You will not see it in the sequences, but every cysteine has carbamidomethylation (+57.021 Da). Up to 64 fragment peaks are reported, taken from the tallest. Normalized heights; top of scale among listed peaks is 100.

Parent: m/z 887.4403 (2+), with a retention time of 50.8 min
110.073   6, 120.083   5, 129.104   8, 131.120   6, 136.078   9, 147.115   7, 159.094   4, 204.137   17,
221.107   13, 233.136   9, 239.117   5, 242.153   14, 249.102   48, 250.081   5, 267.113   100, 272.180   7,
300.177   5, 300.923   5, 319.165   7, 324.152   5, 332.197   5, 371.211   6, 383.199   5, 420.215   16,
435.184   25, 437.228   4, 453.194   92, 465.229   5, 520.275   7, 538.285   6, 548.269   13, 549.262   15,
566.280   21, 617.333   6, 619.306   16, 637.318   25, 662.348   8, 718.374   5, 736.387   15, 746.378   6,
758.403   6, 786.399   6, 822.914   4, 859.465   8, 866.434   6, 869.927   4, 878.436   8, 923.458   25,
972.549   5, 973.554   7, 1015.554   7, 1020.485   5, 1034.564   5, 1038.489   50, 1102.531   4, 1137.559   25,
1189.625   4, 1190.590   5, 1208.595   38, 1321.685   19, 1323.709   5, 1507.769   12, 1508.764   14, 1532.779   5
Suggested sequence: EHWIAVN[Deamidated]GGFLETDGK [99%]
Modified residues: deamidation on N7 | Molecular formula: C80H116N20O26 | Bonds covered: 14 of 15 | From protein: ATP synthase epsilon chain (atpC, A0A1D2LG01) | Measured neutral mass: 1772.866 Da | Order not fixed by the main ion series: G9-F10
Annotated peaks:
m/z 267.113: b2
m/z 453.194: b3
m/z 1038.489: y10
m/z 249.102: b2-18
m/z 1208.595: y12
m/z 435.184: b3-18
m/z 1137.559: y11
m/z 637.318: b5
m/z 923.458: y9
m/z 566.280: b4
m/z 1321.685: y13
m/z 204.137: y2
m/z 619.306: b5-18
m/z 420.215: y4
m/z 736.387: b6
m/z 549.262: y5
m/z 1508.764: y14+i
m/z 548.269: b4-18
m/z 1507.769: y14
m/z 129.104: y1-18
m/z 878.436: precursor-18^2
m/z 662.348: y6
m/z 319.165: y3
m/z 272.180: WI-28 internal
m/z 147.115: y1
m/z 371.211: WIA internal
m/z 538.285: a4
m/z 866.434: y8
m/z 110.073: H immonium
m/z 239.117: a2
m/z 324.152: HW internal
m/z 1190.590: y12-18
m/z 300.177: WI internal
m/z 120.083: F immonium
m/z 1020.485: y10-18
m/z 718.374: b6-18
m/z 159.094: W immonium
m/z 822.914: y15^2

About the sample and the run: Recorded for this sample: material: bacterial cells; medium: meat simulation medium; time: exponential growth phase. The protease here was trypsin. The fragmentation method was HCD, and the measurements were made on Q Exactive HF-X.